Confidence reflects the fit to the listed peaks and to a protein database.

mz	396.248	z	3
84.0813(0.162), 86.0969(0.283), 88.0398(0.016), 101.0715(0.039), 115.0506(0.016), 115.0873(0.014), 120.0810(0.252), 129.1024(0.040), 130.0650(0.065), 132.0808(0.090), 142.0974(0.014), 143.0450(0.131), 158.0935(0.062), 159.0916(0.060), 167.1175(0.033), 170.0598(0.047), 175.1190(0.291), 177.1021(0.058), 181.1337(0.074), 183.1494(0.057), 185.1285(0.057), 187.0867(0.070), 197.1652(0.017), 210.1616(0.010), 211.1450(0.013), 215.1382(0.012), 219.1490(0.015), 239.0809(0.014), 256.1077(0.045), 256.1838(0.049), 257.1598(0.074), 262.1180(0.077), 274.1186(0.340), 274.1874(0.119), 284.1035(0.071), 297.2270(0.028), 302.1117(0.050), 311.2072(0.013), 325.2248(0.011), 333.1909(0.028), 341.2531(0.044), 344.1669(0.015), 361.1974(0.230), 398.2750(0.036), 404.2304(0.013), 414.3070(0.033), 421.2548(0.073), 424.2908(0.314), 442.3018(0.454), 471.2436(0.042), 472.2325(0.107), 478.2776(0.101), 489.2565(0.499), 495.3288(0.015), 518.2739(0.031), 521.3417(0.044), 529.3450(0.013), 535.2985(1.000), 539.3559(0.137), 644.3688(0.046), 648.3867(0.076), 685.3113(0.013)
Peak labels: 175.12: y1 +R | 274.19: y2 +V | 421.25: y3 +F | 478.28: y4 +G | 535.30: y5 +G | 648.39: y6 +L | 341.25: b3 +KVI | 442.30: b4 +T | 539.36: b5 +P | 158.09: y1-NH3 | 257.16: y2-NH3 | 404.23: y3-NH3 | 518.27: y5-NH3 | 210.16: b2-H2O | 211.15: b2-NH3 | 424.29: b4-H2O | 521.34: b5-H2O | 414.31: a4 | 115.05: int. GG | 215.14: int. IT | 262.12: int. GGF | 84.08: Imm-K-NH3 | 86.10: Imm-L/I | 120.08: Imm-F
Shortlist: {"KVITPLGGFVR": 0.99}
Modified residues: none
Formula: C56H95N15O13
Calculated monoisotopic mass: 1185.7234 Da
Matched intensity: 59%
Cleavages seen: 8 of 10
Source protein: Large ribosomal subunit protein uL3 (BJF96_g443, A0A2J8CI74)
Position in protein: 304-314
Protein's organism: Verticillium dahliae
Measured neutral mass: 1185.722 Da

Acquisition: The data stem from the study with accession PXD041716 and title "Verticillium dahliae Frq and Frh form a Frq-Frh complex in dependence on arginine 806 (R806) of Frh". Origin (species): Verticillium dahliae JR2. Conditions of this sample: strain: JR2; material: mycelium; medium: simulated xylem medium; time: 2 days; extract: GFP pull-down eluate. Cleaved with trypsin. MS instrument: Q Exactive HF. Charge deconvolution was applied to those fragments whose charge was readable.